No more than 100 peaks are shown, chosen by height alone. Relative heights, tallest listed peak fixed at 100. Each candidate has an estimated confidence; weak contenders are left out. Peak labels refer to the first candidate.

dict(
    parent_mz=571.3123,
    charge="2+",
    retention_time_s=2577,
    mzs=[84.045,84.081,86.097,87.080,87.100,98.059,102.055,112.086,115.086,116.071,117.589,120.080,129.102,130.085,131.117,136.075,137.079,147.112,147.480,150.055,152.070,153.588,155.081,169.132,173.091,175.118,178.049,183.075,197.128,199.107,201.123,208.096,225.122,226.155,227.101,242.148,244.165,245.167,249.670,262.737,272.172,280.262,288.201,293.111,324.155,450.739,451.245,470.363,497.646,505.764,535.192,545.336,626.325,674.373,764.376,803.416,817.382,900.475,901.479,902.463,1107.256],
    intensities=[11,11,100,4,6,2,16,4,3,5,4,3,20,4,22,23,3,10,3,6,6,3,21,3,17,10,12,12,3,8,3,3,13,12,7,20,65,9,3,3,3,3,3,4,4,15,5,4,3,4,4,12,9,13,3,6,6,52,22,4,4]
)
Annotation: y1+ at 175.118; y2+ at 288.201; y5+ at 545.336; y6+ at 674.373; y7+ at 803.416; y8+ at 900.475; y8++ at 450.739; b2+ at 242.148; y9-H2O++ at 505.764; b2-NH3+ at 225.122; Imm-E-H2O at 84.045; Imm-L/I at 86.097; Imm-E at 102.055; Imm-R-NH3 at 112.086; Imm-L/I 13C at 87.100; y8++ 13C at 451.245; y8+ 13C at 901.479
Rank 1: IQPEEGLSLR
Posterior probability: 99%
Could also be: nothing close
Error: -3.4 ppm | Intensity explained: 46% | Cleavages seen: 6 of 9 | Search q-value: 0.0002 | From protein: Glucose-6-phosphate 1-dehydrogenase (zwf1, A0A0K2GB65) | Protein positions: 402-411 | Residues whose order the peaks leave open: I1-Q2, G6-S8

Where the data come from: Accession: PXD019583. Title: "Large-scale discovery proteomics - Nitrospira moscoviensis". The sample material stems from Nitrospira moscoviensis. Experimental condition: run type: fraction series; strain: M-1; genome: NZ_CP011801.1; material: cells; medium: NOB mineral salts medium with nitrite; setting: membrane bioreactor, steady state; extract: soluble protein fraction, high pH reversed-phase fractionated; fraction: high pH fraction 2. Proteins were subjected to digestion with trypsin. Recorded on Q Exactive.